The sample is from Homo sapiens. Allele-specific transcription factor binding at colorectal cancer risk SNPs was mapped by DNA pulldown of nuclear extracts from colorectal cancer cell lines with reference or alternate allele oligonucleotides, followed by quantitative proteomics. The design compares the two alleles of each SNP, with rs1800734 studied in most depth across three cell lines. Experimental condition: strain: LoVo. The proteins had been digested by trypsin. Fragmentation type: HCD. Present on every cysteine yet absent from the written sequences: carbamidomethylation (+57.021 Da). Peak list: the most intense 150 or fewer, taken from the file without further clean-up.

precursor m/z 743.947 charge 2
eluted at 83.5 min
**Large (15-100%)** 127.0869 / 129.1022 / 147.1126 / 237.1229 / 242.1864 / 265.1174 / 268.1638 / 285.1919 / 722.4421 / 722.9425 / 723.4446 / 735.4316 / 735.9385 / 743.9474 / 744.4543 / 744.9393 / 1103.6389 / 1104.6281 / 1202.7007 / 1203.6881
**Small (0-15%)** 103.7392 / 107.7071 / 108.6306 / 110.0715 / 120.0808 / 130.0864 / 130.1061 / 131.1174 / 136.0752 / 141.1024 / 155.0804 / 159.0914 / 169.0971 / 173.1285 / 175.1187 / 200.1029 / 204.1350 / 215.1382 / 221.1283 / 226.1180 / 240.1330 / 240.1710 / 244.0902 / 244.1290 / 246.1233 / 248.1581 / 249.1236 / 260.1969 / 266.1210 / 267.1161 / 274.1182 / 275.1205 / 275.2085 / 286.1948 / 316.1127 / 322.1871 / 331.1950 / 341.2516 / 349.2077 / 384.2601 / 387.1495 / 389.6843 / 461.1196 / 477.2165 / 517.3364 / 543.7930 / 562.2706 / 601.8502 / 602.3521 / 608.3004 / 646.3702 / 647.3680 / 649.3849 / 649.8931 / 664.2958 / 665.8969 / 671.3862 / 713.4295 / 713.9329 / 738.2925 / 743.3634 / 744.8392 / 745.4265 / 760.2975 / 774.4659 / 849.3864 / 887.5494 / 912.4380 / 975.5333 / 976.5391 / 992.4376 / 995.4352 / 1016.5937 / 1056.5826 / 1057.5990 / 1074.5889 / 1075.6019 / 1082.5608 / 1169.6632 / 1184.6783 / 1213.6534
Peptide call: (carb)-LKVSELKEELKK (confidence 0.99)
Chemical formula: C66H119N17O21
Calculated monoisotopic mass: 1485.8766 Da
Explained intensity: 49%
Precursor neutral mass: 1485.879 Da
Order not shown by the fragments: E9-L10
Explained peaks:
- 129.1022: a1
- 130.0864: y1-NH3
- 130.1061: a1 isotope
- 147.1126: y1
- 242.1864: internal-LK
- 268.1638: b2-NH3
- 275.2085: y2
- 285.1919: b2
- 286.1948: b2 isotope
- 384.2601: b3
- 517.3364: y4
- 601.8502: y10^2+
- 602.3521: y10^2+ isotope
- 646.3702: y5
- 647.3680: y5 isotope
- 665.8969: y11^2+
- 713.4295: b6
- 735.4316: prec-NH3^2+
- 735.9385: prec-NH3^2+ isotope
- 743.9474: prec^2+
- 744.4543: prec^2+ isotope
- 774.4659: y6
- 887.5494: y7
- 1016.5937: y8
- 1082.5608: b9-NH3
- 1103.6389: y9
- 1184.6783: y10-H2O
- 1202.7007: y10